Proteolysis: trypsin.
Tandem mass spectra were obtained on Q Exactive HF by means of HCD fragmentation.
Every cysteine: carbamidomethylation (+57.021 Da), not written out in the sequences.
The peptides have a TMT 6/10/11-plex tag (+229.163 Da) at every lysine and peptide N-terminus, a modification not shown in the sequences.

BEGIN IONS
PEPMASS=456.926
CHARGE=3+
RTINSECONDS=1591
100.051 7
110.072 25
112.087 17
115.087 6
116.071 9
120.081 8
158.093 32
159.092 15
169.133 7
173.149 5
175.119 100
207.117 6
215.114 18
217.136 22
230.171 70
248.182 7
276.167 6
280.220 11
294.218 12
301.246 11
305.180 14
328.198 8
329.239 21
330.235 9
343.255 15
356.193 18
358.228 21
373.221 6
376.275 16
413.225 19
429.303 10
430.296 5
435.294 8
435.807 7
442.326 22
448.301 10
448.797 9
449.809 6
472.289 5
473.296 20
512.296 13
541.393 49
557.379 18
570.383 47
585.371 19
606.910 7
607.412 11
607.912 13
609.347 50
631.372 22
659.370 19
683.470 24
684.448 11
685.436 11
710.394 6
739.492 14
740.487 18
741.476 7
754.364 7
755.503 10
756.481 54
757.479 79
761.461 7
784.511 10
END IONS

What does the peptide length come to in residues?
10 amino acid residues.

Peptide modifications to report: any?
None to report.

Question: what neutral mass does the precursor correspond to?
In daltons, 1367.756, from (m/z − 1.00728) × 3.

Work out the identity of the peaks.
175.119 y1 +R | 276.167 y2 +T | 413.225 y3 +H | 207.117 y3++ | 512.296 y4 +V | 609.347 y5 +P | 305.180 y5++ | 710.394 y6 +T | 329.239 b1 +V | 473.296 b3 +SG | 659.370 b4 +W | 158.093 y1-NH3 | 301.246 a1 | 110.072 immonium H | 112.087 immonium R-NH3 | 159.092 immonium W | 230.171 whole tag

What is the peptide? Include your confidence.
VSGWTPVHTR
Reliability: firm

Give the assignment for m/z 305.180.
The peak at m/z 305.180 is y5++: the last 5 residues (PVHTR), charge 2+.

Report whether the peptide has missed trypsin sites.
Zero missed sites.

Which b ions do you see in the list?
b1, b3 and b4.

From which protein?
Ribonuclease P/MRP subunit p38 (Rpp38, A0A8I6ACC6), residues 98 to 107.